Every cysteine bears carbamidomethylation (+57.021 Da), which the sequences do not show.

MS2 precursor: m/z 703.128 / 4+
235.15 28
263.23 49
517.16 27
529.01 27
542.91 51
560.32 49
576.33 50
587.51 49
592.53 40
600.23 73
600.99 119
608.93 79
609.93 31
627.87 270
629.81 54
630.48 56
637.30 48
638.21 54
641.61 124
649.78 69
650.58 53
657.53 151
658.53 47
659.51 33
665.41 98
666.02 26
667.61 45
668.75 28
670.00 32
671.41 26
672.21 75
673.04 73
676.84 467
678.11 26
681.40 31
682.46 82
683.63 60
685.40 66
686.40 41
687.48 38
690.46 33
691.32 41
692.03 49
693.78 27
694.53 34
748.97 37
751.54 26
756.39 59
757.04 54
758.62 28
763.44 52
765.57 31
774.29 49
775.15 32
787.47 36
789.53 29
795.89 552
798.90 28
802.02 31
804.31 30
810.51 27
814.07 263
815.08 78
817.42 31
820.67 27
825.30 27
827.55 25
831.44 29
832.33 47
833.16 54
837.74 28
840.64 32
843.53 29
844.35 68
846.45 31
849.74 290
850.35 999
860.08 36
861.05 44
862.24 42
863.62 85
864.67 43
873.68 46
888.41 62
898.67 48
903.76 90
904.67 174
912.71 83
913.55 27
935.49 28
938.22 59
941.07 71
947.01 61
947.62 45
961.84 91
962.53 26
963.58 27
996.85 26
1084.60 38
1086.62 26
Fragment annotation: y6 at 691.32; y12^2 at 657.53; y15^2 at 814.07; y16^2 at 863.62; y18^2 at 961.84; y18^3 at 641.61; y22^3 at 795.89; b2 at 263.23; b5 at 638.21; b7 at 888.41; b23^3 at 850.35
Plausible peptides:
1) VYYPDHLPVVDVVNPGQILFKPGDK, 0.99
Elemental formula: C133H201N31O36; Neutral mass: 2808.483 Da; Order not shown by the fragments: V1-Y2, P4-D5, H6-L7, P8-V9, D11-V13, N14-L19, F20-G23, D24-K25

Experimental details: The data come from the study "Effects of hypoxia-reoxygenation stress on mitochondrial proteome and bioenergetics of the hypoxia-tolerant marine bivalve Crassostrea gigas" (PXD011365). The sample is from Magallana gigas. Experimental condition: material: gill mitochondria; extract: phosphoprotein-enriched mitochondrial proteins. Proteolytic enzyme: trypsin. Fragmentation was done with CID. Fragment tolerance: 0.5 m/z.